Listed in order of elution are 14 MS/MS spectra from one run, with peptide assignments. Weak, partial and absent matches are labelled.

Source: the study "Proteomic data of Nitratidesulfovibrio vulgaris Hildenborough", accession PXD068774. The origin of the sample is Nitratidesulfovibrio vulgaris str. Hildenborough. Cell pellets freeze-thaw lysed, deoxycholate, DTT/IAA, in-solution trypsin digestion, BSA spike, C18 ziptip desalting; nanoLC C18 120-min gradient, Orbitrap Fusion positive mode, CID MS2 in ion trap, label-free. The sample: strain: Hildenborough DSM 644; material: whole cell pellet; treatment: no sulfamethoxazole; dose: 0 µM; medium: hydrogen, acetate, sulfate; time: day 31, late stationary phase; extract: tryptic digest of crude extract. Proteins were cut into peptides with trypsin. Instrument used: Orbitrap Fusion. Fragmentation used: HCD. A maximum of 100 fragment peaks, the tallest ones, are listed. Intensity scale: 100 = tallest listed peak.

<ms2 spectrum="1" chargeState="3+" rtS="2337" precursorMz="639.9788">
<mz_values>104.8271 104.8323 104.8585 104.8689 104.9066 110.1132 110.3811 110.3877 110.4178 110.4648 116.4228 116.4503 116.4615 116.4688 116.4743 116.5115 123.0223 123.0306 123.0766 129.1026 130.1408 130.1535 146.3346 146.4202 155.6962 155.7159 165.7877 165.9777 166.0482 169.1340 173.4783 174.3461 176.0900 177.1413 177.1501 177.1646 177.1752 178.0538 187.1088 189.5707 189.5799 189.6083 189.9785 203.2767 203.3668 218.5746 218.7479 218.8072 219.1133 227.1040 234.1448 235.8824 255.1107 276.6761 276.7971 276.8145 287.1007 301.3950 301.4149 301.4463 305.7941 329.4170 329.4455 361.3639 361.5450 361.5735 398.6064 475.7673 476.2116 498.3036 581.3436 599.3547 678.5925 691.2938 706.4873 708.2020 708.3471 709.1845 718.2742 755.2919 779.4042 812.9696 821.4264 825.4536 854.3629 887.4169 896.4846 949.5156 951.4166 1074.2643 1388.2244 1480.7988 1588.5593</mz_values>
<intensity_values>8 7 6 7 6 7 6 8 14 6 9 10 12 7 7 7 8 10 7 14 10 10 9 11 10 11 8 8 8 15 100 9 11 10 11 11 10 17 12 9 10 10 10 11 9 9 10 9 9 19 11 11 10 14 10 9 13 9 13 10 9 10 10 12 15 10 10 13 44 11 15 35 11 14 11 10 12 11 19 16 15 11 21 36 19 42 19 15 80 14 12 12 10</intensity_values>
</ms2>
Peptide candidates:
* KQVAATPEAAPVSDM[+15.9949]GDSK: fairly confident
Explained peaks: y1-H2O at 129.1026, y2 at 234.1448, y9 2+ at 476.2116, b5 at 498.3036, b6-H2O at 581.3436, b6 at 599.3547, y7-CH4SO at 691.2938, y7 at 755.2919, b8 at 825.4536, y8 at 854.3629, y9-CH4SO at 887.4169, b9 at 896.4846, b10-H2O at 949.5156, y9 at 951.4166

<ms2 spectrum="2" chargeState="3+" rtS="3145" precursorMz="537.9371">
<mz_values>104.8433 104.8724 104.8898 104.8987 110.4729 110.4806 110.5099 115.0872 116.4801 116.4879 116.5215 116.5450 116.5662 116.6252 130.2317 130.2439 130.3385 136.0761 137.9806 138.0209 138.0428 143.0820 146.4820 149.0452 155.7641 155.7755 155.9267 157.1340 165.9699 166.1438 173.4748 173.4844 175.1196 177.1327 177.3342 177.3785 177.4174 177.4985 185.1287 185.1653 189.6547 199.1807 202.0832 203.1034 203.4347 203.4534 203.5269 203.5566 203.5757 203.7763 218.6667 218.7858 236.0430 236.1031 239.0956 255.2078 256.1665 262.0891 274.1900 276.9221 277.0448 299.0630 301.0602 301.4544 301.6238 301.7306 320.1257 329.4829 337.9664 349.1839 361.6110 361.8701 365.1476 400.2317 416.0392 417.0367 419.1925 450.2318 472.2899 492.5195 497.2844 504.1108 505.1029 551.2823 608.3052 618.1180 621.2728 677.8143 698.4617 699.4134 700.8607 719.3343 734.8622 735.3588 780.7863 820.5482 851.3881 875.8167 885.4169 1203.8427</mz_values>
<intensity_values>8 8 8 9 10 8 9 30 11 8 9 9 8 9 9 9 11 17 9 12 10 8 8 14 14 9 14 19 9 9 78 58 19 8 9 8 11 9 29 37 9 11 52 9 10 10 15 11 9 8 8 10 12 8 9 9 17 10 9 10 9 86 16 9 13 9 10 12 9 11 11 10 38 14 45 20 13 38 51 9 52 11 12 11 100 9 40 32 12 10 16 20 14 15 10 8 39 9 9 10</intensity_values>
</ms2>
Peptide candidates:
* SNYVLALDQGTTSSR: confident
Explained peaks: immonium Y at 136.0761, y1 at 175.1196, b2 at 202.0832, y3 at 349.1839, b3 at 365.1476, y4 at 450.2318, y5 at 551.2823, y6 at 608.3052, y7-NH3 at 719.3343, y8 at 851.3881

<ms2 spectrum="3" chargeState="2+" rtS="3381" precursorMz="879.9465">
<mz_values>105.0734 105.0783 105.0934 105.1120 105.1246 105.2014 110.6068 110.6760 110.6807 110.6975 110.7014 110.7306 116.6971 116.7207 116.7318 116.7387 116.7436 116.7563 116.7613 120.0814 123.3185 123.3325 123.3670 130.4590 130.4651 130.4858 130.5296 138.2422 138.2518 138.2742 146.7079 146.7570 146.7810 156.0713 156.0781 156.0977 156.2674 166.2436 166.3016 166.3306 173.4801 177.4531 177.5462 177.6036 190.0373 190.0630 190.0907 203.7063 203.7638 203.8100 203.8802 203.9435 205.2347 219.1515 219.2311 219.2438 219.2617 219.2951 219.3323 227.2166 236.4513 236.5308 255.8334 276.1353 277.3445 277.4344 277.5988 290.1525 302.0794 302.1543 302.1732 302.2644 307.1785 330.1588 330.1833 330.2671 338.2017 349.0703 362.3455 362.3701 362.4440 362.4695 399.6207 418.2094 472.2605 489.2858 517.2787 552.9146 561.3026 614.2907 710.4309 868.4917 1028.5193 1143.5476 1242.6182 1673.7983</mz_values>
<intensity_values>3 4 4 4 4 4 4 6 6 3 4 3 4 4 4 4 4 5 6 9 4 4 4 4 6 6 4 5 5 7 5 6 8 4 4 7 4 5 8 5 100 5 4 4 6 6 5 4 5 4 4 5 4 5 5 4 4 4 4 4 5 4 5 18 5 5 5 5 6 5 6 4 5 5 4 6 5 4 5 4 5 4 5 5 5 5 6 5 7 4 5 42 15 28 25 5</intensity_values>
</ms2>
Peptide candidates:
* AAFQVVDC[+57.0215]PPLTQQGK: fairly confident
Explained peaks: immonium F at 120.0814, b3 at 290.1525, b4 at 418.2094, a5 at 489.2858, b5 at 517.2787, y5 at 561.3026, y8 at 868.4917, y9 at 1028.5193, y10 at 1143.5476, y11 at 1242.6182

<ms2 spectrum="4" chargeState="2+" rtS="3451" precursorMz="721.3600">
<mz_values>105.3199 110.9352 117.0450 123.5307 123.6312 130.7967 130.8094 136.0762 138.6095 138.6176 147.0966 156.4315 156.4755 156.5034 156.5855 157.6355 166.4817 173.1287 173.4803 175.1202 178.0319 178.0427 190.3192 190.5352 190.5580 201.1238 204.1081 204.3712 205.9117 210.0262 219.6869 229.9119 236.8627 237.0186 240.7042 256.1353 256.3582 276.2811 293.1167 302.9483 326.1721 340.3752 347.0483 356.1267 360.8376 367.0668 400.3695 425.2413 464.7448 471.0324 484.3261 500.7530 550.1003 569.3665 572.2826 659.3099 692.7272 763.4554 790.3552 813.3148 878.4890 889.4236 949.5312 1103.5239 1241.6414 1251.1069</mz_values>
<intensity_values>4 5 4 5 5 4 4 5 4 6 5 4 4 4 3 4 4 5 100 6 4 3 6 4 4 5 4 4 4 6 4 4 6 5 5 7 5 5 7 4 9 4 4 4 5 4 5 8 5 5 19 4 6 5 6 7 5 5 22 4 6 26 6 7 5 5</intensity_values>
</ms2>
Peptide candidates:
* GAPLDVVMSPGAGDR: fairly confident
Explained peaks: y1 at 175.1202, y6 at 572.2826, y7 at 659.3099, y8 at 790.3552, y9 at 889.4236, y11 at 1103.5239
Further peaks fit a co-eluting peptide: SLYEADAAHPIVR/2 at m/z 721.38, with b2 at 201.1238, y4 at 484.3261, y8 at 878.4890, y9 at 949.5312, y11 at 1241.6414

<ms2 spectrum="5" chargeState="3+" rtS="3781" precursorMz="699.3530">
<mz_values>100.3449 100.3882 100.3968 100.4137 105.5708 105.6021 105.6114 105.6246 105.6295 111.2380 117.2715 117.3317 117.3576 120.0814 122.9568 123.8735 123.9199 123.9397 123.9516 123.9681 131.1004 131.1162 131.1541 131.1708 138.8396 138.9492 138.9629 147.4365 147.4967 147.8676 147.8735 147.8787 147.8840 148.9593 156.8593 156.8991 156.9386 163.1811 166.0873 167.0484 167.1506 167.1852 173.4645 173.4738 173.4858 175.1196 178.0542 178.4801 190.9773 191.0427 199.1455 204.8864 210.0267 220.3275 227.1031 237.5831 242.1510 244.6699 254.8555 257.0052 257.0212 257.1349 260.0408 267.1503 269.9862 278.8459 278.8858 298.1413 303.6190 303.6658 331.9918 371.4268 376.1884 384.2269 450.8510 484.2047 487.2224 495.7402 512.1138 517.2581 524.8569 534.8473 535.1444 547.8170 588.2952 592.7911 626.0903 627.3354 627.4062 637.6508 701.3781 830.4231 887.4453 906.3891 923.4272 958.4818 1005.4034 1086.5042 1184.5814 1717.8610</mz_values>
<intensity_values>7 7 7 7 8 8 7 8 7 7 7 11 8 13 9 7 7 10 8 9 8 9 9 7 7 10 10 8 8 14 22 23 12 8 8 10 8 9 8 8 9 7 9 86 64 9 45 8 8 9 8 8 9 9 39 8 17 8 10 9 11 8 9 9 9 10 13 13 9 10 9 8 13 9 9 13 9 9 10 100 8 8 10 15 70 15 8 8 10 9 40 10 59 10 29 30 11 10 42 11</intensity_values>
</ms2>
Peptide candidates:
* AAVLAATGAGEPEAGELAPNMR: fairly confident
Explained peaks: y1 at 175.1196, b3 at 242.1510, internal PEA at 298.1413, internal PEAGE at 484.2047, y4 at 517.2581, y5 at 588.2952, y11 2+ at 592.7911, y6 at 701.3781, y7 at 830.4231, y8 at 887.4453, y9 at 958.4818, y11 at 1184.5814

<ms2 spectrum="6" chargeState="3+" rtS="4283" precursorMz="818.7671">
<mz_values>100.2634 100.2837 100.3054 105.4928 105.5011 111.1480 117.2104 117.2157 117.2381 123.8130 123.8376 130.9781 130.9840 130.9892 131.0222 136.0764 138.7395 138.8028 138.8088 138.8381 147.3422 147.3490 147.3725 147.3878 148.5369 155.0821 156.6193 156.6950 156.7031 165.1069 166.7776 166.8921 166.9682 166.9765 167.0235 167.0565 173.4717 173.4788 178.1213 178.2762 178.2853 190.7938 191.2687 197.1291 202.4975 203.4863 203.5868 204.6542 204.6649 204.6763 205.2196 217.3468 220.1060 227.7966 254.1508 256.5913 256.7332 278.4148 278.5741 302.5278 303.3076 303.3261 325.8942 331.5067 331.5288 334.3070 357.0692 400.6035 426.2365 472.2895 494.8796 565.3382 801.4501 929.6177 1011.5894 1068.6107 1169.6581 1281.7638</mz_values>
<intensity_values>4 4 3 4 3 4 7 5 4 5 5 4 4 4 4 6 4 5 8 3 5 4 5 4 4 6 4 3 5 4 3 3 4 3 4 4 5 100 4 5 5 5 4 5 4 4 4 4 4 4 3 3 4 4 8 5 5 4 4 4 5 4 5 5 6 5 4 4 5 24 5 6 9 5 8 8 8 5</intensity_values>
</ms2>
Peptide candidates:
* TAPGVPVTPQSSYTGPITIDPVTR: fairly confident
Explained peaks: immonium Y at 136.0764, b2-H2O at 155.0821, b5 at 426.2365, y4 at 472.2895, y7 at 801.4501, y9 at 1011.5894, y10 at 1068.6107, y11 at 1169.6581

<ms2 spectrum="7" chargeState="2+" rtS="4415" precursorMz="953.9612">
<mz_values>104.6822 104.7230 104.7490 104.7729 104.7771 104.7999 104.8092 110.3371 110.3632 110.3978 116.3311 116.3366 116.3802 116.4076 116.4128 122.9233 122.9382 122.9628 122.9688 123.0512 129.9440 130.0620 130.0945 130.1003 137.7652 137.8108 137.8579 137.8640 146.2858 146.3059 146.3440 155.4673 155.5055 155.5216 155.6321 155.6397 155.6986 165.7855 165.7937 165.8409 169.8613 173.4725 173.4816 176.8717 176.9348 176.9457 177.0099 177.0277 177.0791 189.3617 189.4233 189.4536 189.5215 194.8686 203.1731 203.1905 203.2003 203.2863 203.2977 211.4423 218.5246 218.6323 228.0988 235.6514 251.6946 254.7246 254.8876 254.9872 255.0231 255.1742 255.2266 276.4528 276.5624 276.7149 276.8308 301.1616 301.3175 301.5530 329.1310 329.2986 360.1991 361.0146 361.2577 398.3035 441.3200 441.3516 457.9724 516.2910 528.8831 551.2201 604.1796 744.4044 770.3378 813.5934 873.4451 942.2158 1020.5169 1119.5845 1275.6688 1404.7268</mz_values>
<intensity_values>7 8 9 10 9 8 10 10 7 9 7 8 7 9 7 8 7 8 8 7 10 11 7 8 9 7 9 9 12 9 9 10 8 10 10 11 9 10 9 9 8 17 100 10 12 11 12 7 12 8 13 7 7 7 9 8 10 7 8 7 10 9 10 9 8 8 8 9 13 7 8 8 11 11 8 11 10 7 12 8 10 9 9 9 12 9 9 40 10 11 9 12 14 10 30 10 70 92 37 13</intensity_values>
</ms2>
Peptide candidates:
* TSGEQEGVVFELDGVANR: fairly confident
Explained peaks: b3-H2O at 228.0988, y3 at 360.1991, y5 at 516.2910, y7 at 744.4044, b8-H2O at 770.3378, y8 at 873.4451, y9 at 1020.5169, y10 at 1119.5845, y12 at 1275.6688, y13 at 1404.7268

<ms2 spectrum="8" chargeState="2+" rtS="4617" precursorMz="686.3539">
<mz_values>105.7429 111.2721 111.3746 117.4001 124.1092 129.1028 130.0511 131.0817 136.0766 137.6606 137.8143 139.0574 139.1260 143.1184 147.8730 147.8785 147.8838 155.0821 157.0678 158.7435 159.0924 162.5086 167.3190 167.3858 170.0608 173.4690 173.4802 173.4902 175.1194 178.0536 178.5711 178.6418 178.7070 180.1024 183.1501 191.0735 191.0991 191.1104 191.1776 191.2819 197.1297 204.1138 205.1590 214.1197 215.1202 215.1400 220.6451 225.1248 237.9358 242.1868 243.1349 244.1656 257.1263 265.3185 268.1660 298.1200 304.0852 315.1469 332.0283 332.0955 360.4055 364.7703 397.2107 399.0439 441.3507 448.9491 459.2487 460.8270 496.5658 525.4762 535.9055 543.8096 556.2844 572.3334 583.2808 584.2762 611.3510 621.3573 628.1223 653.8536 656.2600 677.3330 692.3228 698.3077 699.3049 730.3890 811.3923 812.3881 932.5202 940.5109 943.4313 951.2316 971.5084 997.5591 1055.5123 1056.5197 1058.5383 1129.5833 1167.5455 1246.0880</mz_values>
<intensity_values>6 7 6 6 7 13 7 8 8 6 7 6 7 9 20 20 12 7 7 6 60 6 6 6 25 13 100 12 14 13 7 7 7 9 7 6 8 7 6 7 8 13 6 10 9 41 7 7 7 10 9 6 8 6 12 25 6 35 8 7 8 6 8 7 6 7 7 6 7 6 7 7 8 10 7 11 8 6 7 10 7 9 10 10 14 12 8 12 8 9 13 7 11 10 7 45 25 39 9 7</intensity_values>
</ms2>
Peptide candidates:
* EIASGNLDIHFR: fairly confident
Explained peaks: y1 at 175.1194, a2 at 215.1400, b2-H2O at 225.1248, b2 at 243.1349, y3 at 459.2487, y10-H2O 2+ at 556.2844, y4 at 572.3334, y8 at 971.5084, y9 at 1058.5383, y10 at 1129.5833

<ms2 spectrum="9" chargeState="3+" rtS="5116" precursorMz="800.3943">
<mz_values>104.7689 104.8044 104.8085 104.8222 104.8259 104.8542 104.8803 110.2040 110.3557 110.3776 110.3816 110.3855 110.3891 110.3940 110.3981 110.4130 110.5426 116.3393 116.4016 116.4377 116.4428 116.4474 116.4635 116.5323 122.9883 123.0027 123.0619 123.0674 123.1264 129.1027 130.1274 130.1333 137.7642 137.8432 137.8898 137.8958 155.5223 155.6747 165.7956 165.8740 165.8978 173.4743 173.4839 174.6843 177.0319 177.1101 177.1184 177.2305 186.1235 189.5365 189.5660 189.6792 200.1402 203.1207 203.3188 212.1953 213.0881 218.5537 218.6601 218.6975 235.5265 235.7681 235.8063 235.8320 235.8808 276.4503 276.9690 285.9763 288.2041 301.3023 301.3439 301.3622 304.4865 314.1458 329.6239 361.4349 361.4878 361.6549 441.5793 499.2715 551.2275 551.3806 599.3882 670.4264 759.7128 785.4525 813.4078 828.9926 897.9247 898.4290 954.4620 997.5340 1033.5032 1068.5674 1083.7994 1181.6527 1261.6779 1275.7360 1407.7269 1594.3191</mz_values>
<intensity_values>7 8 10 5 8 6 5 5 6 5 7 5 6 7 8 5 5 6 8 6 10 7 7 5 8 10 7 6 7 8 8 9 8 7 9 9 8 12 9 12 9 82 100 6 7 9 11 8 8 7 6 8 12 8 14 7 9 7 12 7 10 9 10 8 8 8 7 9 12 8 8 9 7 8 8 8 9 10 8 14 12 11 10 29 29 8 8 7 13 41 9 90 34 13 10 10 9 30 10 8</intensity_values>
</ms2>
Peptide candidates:
* ANQLGC[+57.0215]DMAGTVIAPDDAPLITR: fairly confident
Explained peaks: y3-H2O 2+ at 186.1235, b3 at 314.1458, y9 2+ at 499.2715, y5 at 599.3882, y6 at 670.4264, y7 at 785.4525, y9 at 997.5340, y10 at 1068.5674, y11 at 1181.6527

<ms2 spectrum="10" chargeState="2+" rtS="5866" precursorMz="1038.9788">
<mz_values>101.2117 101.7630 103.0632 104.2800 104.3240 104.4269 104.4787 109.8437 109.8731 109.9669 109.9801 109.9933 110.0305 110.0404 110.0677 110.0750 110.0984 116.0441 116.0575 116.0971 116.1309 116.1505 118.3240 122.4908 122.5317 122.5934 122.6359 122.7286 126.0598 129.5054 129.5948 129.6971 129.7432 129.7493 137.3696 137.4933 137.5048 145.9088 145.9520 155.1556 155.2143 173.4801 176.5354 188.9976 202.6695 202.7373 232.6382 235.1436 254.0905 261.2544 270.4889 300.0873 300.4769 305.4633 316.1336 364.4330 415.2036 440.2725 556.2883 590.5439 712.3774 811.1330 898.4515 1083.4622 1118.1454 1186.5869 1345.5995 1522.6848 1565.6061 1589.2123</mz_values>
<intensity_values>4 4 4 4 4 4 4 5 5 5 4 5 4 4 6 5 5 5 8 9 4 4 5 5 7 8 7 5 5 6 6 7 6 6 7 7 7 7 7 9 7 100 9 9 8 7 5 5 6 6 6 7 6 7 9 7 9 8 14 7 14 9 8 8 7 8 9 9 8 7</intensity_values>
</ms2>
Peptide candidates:
* MTTVEGLWTC[+57.0215]ADGVGASGHK: tentative
Explained peaks: b3-H2O at 316.1336, b4-H2O at 415.2036, y6 at 556.2883, y8 at 712.3774, y10 at 898.4515, y13 at 1345.5995

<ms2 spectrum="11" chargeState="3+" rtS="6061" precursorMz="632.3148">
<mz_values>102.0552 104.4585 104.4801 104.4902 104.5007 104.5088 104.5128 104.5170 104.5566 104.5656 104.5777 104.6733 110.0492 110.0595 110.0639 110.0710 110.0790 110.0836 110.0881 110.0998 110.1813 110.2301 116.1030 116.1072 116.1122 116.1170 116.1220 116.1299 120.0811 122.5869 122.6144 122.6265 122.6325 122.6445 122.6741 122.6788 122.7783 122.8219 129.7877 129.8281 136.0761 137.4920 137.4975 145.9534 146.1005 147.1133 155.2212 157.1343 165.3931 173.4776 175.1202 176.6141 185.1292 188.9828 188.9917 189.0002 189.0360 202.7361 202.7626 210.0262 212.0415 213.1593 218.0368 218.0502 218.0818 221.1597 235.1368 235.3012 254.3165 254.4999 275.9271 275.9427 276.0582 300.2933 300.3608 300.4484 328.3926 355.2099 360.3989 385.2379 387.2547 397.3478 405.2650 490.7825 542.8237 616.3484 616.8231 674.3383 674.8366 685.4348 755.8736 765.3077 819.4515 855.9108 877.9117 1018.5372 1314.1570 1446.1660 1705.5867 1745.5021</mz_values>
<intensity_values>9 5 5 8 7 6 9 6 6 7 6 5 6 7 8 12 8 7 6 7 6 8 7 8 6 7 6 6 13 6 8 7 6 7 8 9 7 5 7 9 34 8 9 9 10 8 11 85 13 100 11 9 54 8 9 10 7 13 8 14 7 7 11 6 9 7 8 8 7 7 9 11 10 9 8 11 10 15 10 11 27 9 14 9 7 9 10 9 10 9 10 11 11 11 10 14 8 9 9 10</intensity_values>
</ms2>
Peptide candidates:
* ALEAYDNGELEHVVHAK: fairly confident
Explained peaks: immonium E at 102.0552, immonium H at 110.0710, immonium Y at 136.0761, y1 at 147.1133, a2 at 157.1343, b2 at 185.1292, y3 at 355.2099, y11 2+ at 616.8231, y12 2+ at 674.3383, y12 2+ iso1 at 674.8366, y13 2+ at 755.8736, y7 at 819.4515, y15 2+ at 855.9108

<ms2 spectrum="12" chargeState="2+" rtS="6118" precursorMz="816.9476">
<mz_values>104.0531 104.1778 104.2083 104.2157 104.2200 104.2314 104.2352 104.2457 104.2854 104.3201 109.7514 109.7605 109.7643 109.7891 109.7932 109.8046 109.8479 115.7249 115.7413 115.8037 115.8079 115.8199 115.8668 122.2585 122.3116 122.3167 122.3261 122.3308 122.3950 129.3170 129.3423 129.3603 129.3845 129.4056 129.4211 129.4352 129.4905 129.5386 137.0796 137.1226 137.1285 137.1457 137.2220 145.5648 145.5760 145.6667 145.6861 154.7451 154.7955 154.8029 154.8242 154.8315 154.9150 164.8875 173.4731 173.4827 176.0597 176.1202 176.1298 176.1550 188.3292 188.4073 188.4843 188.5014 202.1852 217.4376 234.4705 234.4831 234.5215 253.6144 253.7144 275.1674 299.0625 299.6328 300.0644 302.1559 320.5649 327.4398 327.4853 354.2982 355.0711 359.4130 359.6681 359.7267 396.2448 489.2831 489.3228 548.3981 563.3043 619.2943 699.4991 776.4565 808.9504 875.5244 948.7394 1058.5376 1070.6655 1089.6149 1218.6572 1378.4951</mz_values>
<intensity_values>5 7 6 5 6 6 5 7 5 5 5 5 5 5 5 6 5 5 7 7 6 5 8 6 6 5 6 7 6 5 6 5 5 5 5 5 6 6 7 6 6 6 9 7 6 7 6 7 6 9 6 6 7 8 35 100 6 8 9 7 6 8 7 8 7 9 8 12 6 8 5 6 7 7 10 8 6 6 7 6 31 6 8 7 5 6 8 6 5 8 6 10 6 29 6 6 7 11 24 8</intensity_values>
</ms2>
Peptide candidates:
* VAMLEDVVTTGGSLLK: fairly confident
Explained peaks: immonium M at 104.0531, b3 at 302.1559, y8 at 776.4565, y9 at 875.5244, y11 at 1089.6149, y12 at 1218.6572

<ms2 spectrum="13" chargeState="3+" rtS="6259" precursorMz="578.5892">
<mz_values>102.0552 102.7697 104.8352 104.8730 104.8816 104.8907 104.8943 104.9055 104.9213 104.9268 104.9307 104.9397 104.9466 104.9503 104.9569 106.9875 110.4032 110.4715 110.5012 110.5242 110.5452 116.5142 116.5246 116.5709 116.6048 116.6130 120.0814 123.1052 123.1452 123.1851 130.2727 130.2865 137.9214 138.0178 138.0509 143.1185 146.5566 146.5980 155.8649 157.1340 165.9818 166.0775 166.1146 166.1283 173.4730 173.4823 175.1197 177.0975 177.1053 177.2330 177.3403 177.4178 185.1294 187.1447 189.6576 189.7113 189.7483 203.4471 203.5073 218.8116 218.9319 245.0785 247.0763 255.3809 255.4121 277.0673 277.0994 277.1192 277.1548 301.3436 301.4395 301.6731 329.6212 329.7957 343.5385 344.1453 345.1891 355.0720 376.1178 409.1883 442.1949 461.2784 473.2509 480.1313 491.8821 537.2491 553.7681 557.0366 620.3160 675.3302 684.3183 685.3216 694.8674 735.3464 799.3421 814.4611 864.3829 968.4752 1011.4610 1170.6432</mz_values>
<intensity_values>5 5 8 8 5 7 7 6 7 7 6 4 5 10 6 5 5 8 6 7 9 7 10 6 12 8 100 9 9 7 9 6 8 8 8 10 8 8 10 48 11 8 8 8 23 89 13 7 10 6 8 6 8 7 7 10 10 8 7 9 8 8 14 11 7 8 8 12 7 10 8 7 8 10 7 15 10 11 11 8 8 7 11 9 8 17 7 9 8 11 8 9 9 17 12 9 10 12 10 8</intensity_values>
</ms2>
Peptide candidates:
* AIMDEVFEDFQSM[+15.9949]R: fairly confident
Explained peaks: immonium E at 102.0552, immonium F at 120.0814, a2 at 157.1340, y1 at 175.1197, b2 at 185.1294, y3-CH4SO at 345.1891, y3 at 409.1883, y4-CH4SO at 473.2509, y4 at 537.2491, y5-CH4SO at 620.3160, y5 at 684.3183, y6-CH4SO at 735.3464, y6 at 799.3421, y7-CH4SO at 864.3829, y8-CH4SO at 1011.4610

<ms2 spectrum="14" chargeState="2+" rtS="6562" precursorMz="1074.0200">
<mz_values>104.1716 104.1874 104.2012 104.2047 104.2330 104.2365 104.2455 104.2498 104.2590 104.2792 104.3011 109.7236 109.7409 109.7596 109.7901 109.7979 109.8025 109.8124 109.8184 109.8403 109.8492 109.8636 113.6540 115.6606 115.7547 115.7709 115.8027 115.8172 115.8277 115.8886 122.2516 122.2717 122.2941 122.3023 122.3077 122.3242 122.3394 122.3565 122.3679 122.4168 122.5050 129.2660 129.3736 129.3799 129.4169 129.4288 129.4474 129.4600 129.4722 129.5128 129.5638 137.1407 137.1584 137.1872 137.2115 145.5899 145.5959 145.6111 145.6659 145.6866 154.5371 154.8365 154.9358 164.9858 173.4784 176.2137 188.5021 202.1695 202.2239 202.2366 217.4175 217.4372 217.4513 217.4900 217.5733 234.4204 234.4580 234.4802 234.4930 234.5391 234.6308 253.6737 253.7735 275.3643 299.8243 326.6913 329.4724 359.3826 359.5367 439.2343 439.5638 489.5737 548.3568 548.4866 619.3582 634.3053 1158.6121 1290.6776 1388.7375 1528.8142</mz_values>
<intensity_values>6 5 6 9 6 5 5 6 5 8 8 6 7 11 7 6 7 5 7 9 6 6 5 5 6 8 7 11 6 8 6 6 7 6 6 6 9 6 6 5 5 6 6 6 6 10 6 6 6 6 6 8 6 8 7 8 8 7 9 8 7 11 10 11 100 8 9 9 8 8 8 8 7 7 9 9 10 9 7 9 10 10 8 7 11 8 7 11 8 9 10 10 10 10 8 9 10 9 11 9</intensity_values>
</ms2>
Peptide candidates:
* EADEGASVVGSVVEAISDVDAK: tentative
Explained peaks: y6 at 634.3053, y14 at 1388.7375